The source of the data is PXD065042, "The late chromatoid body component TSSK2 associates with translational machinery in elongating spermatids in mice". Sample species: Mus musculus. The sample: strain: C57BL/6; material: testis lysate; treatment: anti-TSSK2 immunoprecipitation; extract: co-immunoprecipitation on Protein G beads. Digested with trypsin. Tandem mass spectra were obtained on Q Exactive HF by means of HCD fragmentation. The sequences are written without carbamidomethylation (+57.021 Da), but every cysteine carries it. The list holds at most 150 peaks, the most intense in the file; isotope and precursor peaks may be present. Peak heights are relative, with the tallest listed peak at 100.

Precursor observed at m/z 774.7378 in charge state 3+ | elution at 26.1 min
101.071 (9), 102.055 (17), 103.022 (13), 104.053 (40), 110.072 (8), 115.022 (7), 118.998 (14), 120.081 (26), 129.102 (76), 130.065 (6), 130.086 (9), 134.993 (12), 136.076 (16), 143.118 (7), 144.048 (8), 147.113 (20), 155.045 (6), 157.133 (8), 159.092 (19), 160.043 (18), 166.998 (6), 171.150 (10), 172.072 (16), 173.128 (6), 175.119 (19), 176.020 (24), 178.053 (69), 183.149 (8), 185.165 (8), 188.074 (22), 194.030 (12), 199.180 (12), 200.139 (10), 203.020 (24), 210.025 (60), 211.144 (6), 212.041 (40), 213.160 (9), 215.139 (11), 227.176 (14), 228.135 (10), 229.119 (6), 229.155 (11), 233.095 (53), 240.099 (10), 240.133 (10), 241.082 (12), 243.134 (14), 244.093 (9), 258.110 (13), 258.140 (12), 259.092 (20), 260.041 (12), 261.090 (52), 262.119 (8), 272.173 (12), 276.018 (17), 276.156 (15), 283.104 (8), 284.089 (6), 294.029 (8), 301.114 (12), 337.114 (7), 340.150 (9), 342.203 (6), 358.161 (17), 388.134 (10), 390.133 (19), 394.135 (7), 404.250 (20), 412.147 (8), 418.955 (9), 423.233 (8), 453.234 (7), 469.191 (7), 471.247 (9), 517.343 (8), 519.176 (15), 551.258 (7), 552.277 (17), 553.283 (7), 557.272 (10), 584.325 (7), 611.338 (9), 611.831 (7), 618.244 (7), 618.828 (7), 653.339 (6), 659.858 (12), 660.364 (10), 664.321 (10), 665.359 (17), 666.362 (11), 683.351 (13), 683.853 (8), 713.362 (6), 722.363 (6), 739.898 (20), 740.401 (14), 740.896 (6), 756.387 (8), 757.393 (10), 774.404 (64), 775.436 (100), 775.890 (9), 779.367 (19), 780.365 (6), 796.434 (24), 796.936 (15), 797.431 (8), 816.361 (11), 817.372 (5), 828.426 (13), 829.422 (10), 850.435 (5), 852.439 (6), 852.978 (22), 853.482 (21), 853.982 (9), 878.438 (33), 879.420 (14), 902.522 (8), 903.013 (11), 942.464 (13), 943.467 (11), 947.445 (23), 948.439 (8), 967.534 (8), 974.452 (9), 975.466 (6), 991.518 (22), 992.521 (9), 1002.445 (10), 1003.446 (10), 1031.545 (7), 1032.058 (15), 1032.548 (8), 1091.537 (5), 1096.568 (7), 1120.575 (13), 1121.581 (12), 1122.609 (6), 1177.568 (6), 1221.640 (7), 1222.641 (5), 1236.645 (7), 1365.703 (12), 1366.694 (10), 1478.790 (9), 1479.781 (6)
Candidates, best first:
1. MEEEVLLLEDQNSKFIKEK, very high
Elemental formula: C102H168N24O35S; Precursor error: +3.9 ppm; Matched intensity: 31%; Bond coverage: 12 of 18; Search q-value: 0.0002; Organism: Mus musculus; Observed mass: 2321.192 Da
Marked peaks:
- 147.113: y1+
- 276.156: y2+
- 404.250: y3+
- 517.343: y4+
- 1236.645: y10+
- 618.828: y10++
- 1365.703: y11+
- 683.351: y11++
- 1478.790: y12+
- 739.898: y12++
- 796.434: y13++
- 852.978: y14++
- 902.522: y15++
- 1031.545: y17++
- 261.090: b2+
- 390.133: b3+
- 519.176: b4+
- 618.244: b5+
- 129.102: y1-H2O+
- 130.086: y1-NH3+
- 258.140: y2-H2O+
- 233.095: a2+
- 340.150: int(EEV-H2O)
- 342.203: int(EVL)
- 358.161: int(EEV)
- 388.134: int(EEE)
- 471.247: int(EEVL)
- 101.071: immonium Q
- 102.055: immonium E
- 104.053: immonium M
- 120.081: immonium F
- 683.853: y11++ isotope
- 740.401: y12++ isotope
- 740.896: y12++ 2nd isotope
- 796.936: y13++ isotope
- 797.431: y13++ 2nd isotope
- 853.482: y14++ isotope
- 853.982: y14++ 2nd isotope
- 1479.781: y12+ isotope